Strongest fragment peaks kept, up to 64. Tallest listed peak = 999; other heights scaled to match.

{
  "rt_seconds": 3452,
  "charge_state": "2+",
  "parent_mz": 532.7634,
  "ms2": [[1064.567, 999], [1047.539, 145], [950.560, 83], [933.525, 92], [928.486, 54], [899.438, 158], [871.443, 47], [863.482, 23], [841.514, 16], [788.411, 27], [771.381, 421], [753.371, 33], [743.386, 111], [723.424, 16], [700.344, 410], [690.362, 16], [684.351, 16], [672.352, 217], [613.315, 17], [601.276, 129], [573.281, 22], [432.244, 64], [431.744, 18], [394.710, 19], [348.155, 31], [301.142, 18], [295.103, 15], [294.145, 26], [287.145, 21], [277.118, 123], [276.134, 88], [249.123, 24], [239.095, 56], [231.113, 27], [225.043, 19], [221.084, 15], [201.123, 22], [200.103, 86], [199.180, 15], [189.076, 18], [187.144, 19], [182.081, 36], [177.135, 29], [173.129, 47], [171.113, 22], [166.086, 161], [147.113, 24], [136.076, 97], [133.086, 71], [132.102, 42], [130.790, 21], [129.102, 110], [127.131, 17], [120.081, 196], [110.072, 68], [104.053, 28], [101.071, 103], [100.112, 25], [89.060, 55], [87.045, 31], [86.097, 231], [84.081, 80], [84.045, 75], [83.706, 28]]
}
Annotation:
166.086 y1 +F
294.145 y2 +Q
601.276 b5
301.142 b5 2+
700.344 b6 +V
771.381 b7 +A
899.438 b8 +Q
276.134 y2-H2O
277.118 y2-NH3
348.155 y3-NH3
753.371 b7-H2O
573.281 a5
672.352 a6
743.386 a7
871.443 a8
613.315 PREMV internal
684.351 PREMVA internal
84.045 immonium E-H2O
101.071 immonium Q
104.053 immonium M
120.081 immonium F
Peptide call: SPREMVAQF [0.99]
Chemical formula: C46H73N13O14S | Monoisotopic mass: 1063.5121 Da | Precursor mass error: +0.2 ppm | Intensity explained: 45% | Bond coverage: 4 of 8 | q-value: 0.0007 | From protein: Transforming growth factor beta activator LRRC33 (NRROS, Q86YC3) | Residues: 295-303 | Observed mass: 1063.512 Da

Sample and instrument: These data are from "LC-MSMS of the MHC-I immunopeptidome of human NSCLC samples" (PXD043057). Organism of origin: Homo sapiens. Conditions of this sample: material: lung tumor tissue; clinical group: non-small cell lung carcinoma; extract: MHC class I immunoprecipitation (W6/32), eluted peptides. Measurement was carried out with no protease digestion. MS used: orbitrap.